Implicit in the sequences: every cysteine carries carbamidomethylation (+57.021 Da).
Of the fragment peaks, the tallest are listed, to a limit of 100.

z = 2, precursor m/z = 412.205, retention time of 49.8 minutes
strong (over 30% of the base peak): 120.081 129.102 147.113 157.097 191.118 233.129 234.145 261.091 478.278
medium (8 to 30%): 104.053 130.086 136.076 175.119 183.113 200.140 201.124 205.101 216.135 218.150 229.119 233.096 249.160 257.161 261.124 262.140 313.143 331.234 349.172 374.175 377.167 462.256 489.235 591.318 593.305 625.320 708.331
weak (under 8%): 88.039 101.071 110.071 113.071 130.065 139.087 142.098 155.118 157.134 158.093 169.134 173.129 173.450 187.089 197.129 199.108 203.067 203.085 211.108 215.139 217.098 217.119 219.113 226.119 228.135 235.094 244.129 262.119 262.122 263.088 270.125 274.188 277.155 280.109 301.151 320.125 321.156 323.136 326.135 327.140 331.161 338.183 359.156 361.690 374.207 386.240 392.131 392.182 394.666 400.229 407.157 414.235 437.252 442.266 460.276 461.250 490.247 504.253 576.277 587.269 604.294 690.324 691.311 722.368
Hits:
1. TMMEIAK [0.99]
Modifications: none | Calculated mass: 822.3979 Da | Bond coverage: 5 of 6 | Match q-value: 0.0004
Peaks accounted for: 129.102 [y1-H2O]; 147.113 [y1]; 130.086 [y1-NH3]; 205.101 [a2]; 218.150 [y2]; 200.140 [y2-H2O]; 233.096 [b2]; 201.124 [y2-NH3]; 331.234 [y3]; 104.053 [imm M]; 591.318 [y5]; 460.276 [y4]; 442.266 [y4-H2O]

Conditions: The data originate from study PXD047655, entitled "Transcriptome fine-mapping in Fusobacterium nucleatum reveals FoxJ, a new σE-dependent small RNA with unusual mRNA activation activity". The specimen is from Fusobacterium nucleatum subsp. nucleatum ATCC 23726. The protease used was trypsin. Recorded with HCD fragmentation (instrument: Orbitrap Fusion).